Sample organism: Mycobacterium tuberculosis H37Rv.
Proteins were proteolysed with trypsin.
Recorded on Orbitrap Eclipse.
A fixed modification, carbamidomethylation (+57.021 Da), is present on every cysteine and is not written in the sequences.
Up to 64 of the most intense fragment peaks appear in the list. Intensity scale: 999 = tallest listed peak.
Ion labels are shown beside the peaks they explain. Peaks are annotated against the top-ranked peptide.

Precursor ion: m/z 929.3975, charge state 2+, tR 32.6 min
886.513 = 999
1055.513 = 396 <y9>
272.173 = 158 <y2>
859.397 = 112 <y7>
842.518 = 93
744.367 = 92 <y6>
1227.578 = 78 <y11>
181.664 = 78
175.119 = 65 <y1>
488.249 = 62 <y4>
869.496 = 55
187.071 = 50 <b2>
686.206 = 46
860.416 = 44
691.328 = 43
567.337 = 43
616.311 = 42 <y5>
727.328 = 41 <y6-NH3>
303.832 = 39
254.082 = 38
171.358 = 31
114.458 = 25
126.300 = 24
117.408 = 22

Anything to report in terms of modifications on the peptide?
Modifications to report: none.

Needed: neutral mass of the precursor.
Taking the proton mass 1.00728 off the m/z and then multiplying by 2 gives 1856.780 Da.

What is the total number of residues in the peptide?
Residues: 18.

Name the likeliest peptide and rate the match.
GEQGGSDGDPVDQQSEPR (prob. 0.99)

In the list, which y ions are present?
y1, y2, y4, y5, y6, y7, y9 and y11.

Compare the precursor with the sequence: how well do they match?
From the calculated m/z, 929.3959, an error of +1.7 ppm follows.